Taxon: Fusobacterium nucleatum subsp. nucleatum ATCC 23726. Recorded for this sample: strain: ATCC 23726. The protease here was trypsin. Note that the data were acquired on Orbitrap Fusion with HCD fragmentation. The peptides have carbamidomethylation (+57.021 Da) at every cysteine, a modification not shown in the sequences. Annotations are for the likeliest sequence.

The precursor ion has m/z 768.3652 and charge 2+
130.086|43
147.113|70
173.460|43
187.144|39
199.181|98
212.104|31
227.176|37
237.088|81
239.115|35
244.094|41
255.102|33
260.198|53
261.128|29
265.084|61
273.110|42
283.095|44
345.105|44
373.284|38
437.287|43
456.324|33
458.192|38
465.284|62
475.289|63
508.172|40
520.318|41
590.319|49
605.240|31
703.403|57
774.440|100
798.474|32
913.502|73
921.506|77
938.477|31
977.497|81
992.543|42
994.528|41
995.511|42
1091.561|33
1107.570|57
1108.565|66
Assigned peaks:
130.086 → y1-17
147.113 → y1
260.198 → y2
273.110 → a2
283.095 → b2-18
475.289 → y4
590.319 → y5
703.403 → y6
774.440 → y7
921.506 → y8
992.543 → y9
1107.570 → y10
1108.565 → y10 13C
Match: (ac)-EEQDAFALDSQLK 0.70; else something else 0.30